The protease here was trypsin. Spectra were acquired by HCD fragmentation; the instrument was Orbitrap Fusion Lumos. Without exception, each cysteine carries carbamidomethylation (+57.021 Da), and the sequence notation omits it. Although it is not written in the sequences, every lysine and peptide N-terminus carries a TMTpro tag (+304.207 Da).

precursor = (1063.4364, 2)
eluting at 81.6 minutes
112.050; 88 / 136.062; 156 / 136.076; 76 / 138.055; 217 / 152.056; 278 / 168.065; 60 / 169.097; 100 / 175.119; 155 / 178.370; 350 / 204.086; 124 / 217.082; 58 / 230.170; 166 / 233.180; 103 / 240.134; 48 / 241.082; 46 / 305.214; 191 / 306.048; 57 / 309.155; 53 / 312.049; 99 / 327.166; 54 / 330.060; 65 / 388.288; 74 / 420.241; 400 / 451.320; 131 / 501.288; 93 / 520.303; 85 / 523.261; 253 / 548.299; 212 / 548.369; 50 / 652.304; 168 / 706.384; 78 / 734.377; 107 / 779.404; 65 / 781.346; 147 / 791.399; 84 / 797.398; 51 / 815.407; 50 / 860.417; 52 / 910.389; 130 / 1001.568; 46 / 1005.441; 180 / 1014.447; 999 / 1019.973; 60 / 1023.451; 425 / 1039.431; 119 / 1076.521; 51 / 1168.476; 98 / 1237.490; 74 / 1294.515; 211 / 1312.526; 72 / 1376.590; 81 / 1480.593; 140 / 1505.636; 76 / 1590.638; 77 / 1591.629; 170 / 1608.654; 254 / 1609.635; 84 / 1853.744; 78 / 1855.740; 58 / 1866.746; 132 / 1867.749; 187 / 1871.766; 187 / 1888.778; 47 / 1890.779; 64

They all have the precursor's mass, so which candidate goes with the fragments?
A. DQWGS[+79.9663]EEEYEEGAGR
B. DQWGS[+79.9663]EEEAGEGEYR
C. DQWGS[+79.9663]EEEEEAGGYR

C, namely DQWGS[+79.9663]EEEEEAGGYR.

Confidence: secure
Peak identities:
parent-H3PO4^2+ 1014.447
b1 420.241
y14-H3PO4 1608.654
y5 523.261
b2 548.299
y12-H3PO4 1294.515
whole tag 305.214
y6 652.304
y1 175.119
y7 781.346
y13-H3PO4 1480.593
y8 910.389
y9 1039.431
b3 734.377
y10 1168.476
a2 520.303
b4 791.399
b9-H3PO4 1376.590
a3 706.384
b10-H3PO4 1505.636
imm(Y) 136.076
y11-H3PO4 1237.490
b5-H3PO4 860.417